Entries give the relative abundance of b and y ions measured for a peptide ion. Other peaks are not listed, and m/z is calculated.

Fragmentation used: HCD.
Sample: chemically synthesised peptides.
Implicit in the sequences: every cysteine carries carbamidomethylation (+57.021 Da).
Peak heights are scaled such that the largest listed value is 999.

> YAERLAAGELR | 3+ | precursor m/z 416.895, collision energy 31
175.119 250 y1
235.108 30 b2
260.629 10 b4++
288.203 380 y2
416.719 30 b8++
417.246 579 y3
443.267 80 y8++
474.267 120 y4
507.788 370 y9++
520.251 30 b4
543.307 999 y10++
545.304 150 y5
616.341 70 y6
633.336 30 b5
704.373 30 b6
729.425 40 y7

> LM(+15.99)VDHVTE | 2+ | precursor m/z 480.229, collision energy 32
148.060 589 y1
249.108 999 y2
261.127 460 b2
306.644 240 b5++
348.177 20 y3
356.178 70 b6++
360.195 50 b3
406.702 80 b7++
423.687 30 y7++
475.222 120 b4
485.235 210 y4
600.262 180 y5
612.281 739 b5
699.331 529 y6
711.349 140 b6
812.397 50 b7
846.366 360 y7

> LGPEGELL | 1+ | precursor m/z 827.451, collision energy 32
245.186 110 y2
268.166 160 b3
397.208 360 b4
454.230 170 b5
583.272 999 b6
657.345 879 y6
696.356 579 b7
714.367 260 y7

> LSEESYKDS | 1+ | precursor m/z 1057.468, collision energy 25
349.172 559 y3
459.209 110 b4
512.235 370 y4
546.241 160 b5
599.267 380 y5
709.304 350 b6
728.310 170 y6
837.399 350 b7
857.352 120 y7
944.384 70 y8
952.426 999 b8

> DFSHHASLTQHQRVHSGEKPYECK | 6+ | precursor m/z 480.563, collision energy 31
147.113 314 y1
263.103 151 b2
307.143 755 y2
312.630 93 b5++
348.655 790 y5++
391.664 70 b7++
412.702 46 y6++
436.186 232 y3
477.223 46 y7++
497.245 128 y12+++
505.734 105 y8++
539.932 407 y13+++
549.250 290 y9++
585.618 825 y14+++
623.635 93 b16+++
628.304 244 y15+++
661.987 453 y16+++
696.302 999 y5
699.681 151 y17+++
728.692 163 y18+++
745.364 128 y12++
752.371 163 y19+++
809.394 105 y13++
824.397 58 y6
877.923 81 y14++
1010.461 70 y8
1097.493 58 y9

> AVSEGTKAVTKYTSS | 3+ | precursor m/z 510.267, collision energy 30
106.050 90 y1
171.113 220 b2
193.082 40 y2
258.145 20 b3
294.130 30 y3
457.193 20 y4
492.772 30 y9++
543.295 50 y10++
571.806 130 y11++
585.288 40 y5
636.328 90 y12++
673.352 70 b7
679.844 999 y13++
686.336 110 y6
729.378 70 y14++
744.389 30 b8
785.404 40 y7
856.441 70 y8

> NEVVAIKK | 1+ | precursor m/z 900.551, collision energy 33
147.113 80 y1
244.093 599 b2
275.208 300 y2
343.161 989 b3
388.292 210 y3
442.230 569 b4
459.329 340 y4
513.267 999 b5
558.397 210 y5
626.351 160 b6
657.466 90 y6

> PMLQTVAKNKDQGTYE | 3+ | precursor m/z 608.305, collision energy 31
148.060 999 y1
229.101 699 b2
311.124 689 y2
342.185 270 b3
469.193 40 y4
470.243 260 b4
492.271 40 b9++
541.759 50 y9++
571.291 250 b5
577.278 120 y10++
613.832 140 b11++
670.359 100 b6
677.336 100 y12++
706.372 50 b13++
741.365 180 y13++
756.896 190 b14++
797.907 589 y14++
838.427 90 b15++
840.373 70 y7
863.427 410 y15++
954.416 190 y8
1082.511 80 y9
1153.548 130 y10
1353.664 60 y12

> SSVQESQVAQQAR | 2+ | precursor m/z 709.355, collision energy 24
175.071 80 b2
175.119 200 y1
246.156 220 y2
274.140 90 b3
374.215 350 y3
402.198 210 b4
502.273 400 y4
531.241 230 b5
572.789 370 y10++
573.310 999 y5
618.273 90 b6
622.323 300 y11++
665.839 40 y12++
672.379 450 y6
746.332 130 b7
800.437 320 y7
845.400 260 b8
887.469 889 y8
916.437 130 b9
1016.512 699 y9
1044.496 110 b10
1144.571 260 y10
1172.554 90 b11
1243.591 70 b12